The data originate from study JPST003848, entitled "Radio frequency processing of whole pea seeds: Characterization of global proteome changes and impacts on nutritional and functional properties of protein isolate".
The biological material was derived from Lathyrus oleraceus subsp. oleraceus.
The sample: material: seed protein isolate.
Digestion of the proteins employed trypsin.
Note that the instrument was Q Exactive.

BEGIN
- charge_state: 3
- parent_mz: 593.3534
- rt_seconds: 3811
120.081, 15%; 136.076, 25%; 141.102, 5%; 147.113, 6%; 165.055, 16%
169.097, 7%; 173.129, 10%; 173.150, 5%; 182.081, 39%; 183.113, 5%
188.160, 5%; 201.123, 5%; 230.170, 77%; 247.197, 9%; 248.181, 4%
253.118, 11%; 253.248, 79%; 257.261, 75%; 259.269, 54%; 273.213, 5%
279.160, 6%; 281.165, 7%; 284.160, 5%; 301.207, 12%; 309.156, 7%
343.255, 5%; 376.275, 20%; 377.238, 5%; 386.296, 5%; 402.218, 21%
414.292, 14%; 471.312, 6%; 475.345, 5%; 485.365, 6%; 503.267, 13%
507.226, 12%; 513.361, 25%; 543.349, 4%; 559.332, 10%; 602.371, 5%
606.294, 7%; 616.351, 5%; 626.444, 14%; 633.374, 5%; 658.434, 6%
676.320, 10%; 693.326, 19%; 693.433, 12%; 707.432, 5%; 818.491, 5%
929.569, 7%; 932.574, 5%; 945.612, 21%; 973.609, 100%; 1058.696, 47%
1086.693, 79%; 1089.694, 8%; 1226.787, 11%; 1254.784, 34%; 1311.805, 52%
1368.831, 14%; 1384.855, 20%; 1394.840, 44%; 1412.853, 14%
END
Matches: {"[TMT6plex]-GDTIK[TMT6plex]LPAGTIAY": "99%"}
Mods: a TMT 6/10/11-plex tag on the N-terminus and a TMT 6/10/11-plex tag on K5; Calculated monoisotopic mass: 1777.0391 Da; Share of listed intensity explained: 51%; Bonds covered: 10 of 12; Precursor neutral mass: 1777.038 Da; Peptide ends: one end was not made by the enzyme; Order not fixed by the main ion series: G1-D2, P7-A8
Peak annotations:
ion	m/z
b5	973.61
b6	1086.69
tag ion	230.17
b9	1311.81
a6	1058.70
b10-H2O	1394.84
y1	182.08
b8	1254.78
imm Y	136.08
a5	945.61
b2	402.22
a10	1384.86
b10	1412.85
b3	503.27
a8	1226.79
y2	253.12
b4	616.35